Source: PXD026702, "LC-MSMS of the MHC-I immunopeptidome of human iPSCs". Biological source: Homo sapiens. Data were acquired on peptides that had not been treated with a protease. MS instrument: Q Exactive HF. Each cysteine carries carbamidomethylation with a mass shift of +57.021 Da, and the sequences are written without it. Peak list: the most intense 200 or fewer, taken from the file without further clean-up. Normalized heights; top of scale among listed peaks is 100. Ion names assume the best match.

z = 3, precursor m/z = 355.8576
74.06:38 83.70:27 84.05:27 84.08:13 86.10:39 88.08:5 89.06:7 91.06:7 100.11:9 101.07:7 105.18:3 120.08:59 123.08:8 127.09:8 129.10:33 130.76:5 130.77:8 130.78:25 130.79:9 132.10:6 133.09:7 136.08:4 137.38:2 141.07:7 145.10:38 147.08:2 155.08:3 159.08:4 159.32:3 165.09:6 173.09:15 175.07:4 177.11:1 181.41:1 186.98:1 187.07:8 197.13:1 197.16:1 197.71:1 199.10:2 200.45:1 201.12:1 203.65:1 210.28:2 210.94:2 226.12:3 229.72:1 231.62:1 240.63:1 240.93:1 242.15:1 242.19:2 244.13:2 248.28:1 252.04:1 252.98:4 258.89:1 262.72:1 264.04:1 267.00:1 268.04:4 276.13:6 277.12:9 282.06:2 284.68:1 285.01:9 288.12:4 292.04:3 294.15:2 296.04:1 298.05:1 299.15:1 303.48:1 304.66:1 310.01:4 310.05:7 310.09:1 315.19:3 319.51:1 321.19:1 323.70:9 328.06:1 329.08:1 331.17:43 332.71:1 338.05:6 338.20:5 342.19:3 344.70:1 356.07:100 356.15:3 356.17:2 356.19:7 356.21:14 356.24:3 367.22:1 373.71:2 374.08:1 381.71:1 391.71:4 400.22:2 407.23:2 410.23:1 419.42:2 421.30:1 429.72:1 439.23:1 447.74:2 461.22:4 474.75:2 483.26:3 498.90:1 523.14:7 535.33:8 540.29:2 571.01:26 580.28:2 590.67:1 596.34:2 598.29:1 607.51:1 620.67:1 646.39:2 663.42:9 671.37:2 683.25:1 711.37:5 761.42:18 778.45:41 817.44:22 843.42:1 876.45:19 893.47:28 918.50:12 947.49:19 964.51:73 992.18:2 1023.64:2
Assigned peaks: y2 at 294.15, y3 at 407.23, y4 at 535.33, y5 at 663.42, y6 at 778.45, y7 at 893.47, y8 at 964.51, b2 at 173.09, b3 at 288.12, y2-H2O at 276.13, y2-NH3 at 277.12, y5-NH3 at 646.39, y5-NH3++ at 323.70, y6-NH3 at 761.42, y7-NH3 at 876.45, y8-NH3 at 947.49, b2-H2O at 155.08, a1 at 74.06, a2 at 145.10, int(AD-CO) at 159.08, int(AD) at 187.07, int(LQ) at 242.15, int(KL) at 242.19, int(DK) at 244.13, imm. Q-NH3 at 84.05, imm. K-NH3 at 84.08, imm. L/I at 86.10, imm. Q at 101.07, imm. F at 120.08
Peptide: TADDKKLQF
Certainty: 99%
Other possibilities: nothing close
Calculated monoisotopic mass: 1064.5502 Da | Mass error: +0.7 ppm | Cleavages seen: 7 of 8 | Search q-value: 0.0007